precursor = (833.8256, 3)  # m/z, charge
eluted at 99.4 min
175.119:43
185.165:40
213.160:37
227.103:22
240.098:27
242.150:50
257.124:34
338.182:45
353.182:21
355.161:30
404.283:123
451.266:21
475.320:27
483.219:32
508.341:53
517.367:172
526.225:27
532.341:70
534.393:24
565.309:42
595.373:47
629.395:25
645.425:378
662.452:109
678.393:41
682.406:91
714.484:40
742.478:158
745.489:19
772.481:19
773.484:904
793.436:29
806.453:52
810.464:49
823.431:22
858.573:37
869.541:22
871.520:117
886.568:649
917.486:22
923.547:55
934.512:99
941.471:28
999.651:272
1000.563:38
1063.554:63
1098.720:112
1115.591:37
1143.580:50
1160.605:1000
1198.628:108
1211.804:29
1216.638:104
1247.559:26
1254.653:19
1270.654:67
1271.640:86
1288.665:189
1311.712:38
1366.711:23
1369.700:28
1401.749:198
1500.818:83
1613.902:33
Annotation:
175.119,y1+ +R
338.182,y2+ +Y
451.266,y3+ +I
565.309,y4+ +N
678.393,y5+ +L
806.453,y6+ +Q
934.512,y7+ +Q
1063.554,y8+ +E
1160.605,y9+ +P
1288.665,y10+ +Q
1401.749,y11+ +L
1500.818,y12+ +V
1613.902,y13+ +L
404.283,b1+ +[+304.2071]-V
517.367,b2+ +L
645.425,b3+ +Q
773.484,b4+ +Q
886.568,b5+ +L
999.651,b6+ +L
1098.720,b7+ +V
1211.804,b8+ +L
917.486,y7-NH3+
1143.580,y9-NH3+
1270.654,y10-H2O+
1271.640,y10-NH3+
869.541,b5-NH3+
745.489,a4+
858.573,a5+
185.165,int LV-CO
213.160,int LV
227.103,int PE
242.150,int LQ
257.124,int QQ
355.161,int QPE
483.219,int QPEQ
Sequence: [+304.2071]-VLQQLLVLQPEQQLNIYR
Assignment confidence: confident
PTMs: a TMTpro tag on the N-terminus
Protein match: Phosphatidate cytidylyltransferase 1 (Cds1, O35052)
Measured neutral mass: 2498.455 Da

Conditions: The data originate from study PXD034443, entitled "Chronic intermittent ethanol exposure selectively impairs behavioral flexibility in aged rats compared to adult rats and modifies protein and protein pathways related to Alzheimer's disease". Origin (species): Rattus norvegicus. The sample: material: hippocampus; time: young adult (8 weeks old at start); tmt mix: ethanol gavage and water gavage rats; fraction: 21. Proteins were proteolysed with trypsin. Mass spectrometer used: Q Exactive HF.